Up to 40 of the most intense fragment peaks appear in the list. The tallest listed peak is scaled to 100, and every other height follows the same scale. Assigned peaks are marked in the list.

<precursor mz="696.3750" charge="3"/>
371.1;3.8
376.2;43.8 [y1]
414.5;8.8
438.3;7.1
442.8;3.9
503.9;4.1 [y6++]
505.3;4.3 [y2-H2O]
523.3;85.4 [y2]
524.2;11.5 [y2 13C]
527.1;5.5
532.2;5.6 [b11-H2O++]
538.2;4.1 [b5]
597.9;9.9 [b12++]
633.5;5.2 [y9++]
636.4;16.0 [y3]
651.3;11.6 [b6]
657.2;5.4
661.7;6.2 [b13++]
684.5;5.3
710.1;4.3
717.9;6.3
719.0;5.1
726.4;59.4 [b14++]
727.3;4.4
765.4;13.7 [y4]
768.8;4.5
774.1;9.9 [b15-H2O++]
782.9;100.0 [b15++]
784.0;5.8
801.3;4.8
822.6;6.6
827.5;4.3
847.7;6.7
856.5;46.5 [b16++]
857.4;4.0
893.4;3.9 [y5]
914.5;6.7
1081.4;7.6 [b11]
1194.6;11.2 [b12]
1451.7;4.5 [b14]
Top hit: M[+15.9949]AATFIGNSTAIQELFK[+229.1629]
Match probability: 99%
Chemical formula: C91[13C]4H152N21[15N]O28S
Mass error: +2.9 ppm
Matched intensity: 82%
Bond coverage: 9 of 16
Source protein: Tubulin beta-4A chain (TUBB4A, P04350)
Location: 363-379
Precursor neutral mass: 2086.103 Da
Residues whose order the peaks leave open: M1-F5, G7-N8, S9-A11

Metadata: Source organism: Homo sapiens. Enzyme: trypsin. MS/MS on Orbitrap Fusion, fragmentation by CID. Low-resolution MS/MS; allow 0.5 m/z on fragment masses.